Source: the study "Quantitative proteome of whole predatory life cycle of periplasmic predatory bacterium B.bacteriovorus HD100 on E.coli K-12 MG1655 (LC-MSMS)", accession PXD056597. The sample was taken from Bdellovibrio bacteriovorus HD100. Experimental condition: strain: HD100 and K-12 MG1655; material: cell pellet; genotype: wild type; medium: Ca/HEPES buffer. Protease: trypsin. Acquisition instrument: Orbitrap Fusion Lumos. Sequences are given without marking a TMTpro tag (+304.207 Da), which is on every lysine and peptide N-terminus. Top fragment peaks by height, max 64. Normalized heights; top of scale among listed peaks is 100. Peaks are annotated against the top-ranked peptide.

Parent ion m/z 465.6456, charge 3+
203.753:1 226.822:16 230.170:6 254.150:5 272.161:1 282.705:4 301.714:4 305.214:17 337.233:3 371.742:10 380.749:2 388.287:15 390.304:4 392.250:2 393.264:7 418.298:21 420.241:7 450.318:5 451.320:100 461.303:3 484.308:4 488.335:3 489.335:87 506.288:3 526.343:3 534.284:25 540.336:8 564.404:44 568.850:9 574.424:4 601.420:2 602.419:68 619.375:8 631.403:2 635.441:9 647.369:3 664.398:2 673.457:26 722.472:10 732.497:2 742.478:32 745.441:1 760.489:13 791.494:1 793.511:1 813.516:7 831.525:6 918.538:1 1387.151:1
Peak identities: 451.320: y(1)+ +K, 564.404: y(2)+ +L, 282.705: y(2)++, 635.441: y(3)+ +A, 722.472: y(4)+ +S, 793.511: y(5)+ +A, 418.298: b(1)+ +L, 489.335: b(2)+ +A, 602.419: b(3)+ +L, 673.457: b(4)+ +A, 760.489: b(5)+ +S, 831.525: b(6)+ +A, 742.478: b(5)-H2O+, 813.516: b(6)-H2O+, 390.304: a(1)+, 574.424: a(3)+, 732.497: a(5)+, 254.150: internal LAS-H2O, 272.161: internal LAS, 305.214: tag ion
Suggested sequence: LALASALK, probability 0.99
Share of listed intensity explained: 74% | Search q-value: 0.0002 | Protein match: Uncharacterized protein (Bd2680, Q6MJT8) | Position in protein: 282-289